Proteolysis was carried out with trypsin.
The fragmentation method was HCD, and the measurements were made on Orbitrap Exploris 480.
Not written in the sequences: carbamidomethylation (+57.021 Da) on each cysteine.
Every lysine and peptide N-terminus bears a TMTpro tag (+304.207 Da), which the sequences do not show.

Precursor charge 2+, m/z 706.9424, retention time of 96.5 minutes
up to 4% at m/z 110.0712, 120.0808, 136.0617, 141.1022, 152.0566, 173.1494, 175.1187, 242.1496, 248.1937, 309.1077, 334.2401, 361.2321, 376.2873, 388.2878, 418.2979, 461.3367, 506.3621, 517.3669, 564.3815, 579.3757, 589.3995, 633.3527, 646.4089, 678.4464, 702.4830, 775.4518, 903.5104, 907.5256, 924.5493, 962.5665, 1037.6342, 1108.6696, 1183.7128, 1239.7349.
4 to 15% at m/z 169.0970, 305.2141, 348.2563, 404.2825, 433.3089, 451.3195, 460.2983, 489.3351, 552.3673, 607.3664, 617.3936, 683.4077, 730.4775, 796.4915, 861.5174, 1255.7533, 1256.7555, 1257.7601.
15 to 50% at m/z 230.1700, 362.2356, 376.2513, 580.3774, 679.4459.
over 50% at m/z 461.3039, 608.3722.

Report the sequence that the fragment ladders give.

Given a precursor m/z of 706.9424 and a charge of 2+, the neutral mass equals 1411.870 Da.

Reading the y ions from the C-terminus, with water plus a proton (19.018) as the start:
y1 451.3195: +432.3017 = K(+304.21)
y2 552.3673: +101.0478 = T
y3 683.4077: +131.0404 = M
y4 796.4915: +113.0838 = L/I
y5 924.5493: +128.0578 = Q
y6 1037.6342: +113.0849 = L/I
How far from the last y ion to MH+? 375.24 = A with the terminal +304.21

b series (read from the N-terminus; start 1.007, a proton):
b1 376.2513: +375.2440 = A with the terminal +304.21
b2 489.3351: +113.0838 = L/I
b3 617.3936: +128.0585 = Q
b4 730.4775: +113.0839 = L/I
b5 861.5174: +131.0399 = M
b6 962.5665: +101.0491 = T
MH+ less water exceeds the last b ion by 432.30, corresponding to K(+304.21)

The peptide matched here is ALQLMTK; its mass is calculated as 1411.872 Da. Note that the steps do not separate L from I.

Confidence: 99%
Annotated peaks: 376.25 -> b1+; 433.31 -> y1-H2O+; 617.39 -> b3+; 305.21 -> tag ion; 730.48 -> b4+; 489.34 -> b2+; 451.32 -> y1+; 552.37 -> y2+; 683.41 -> y3+; 796.49 -> y4+; 861.52 -> b5+; 348.26 -> a1+; 924.55 -> y5+; 589.40 -> a3+; 1037.63 -> y6+; 702.48 -> a4+; 962.57 -> b6+; 907.53 -> y5-NH3+; 461.34 -> a2+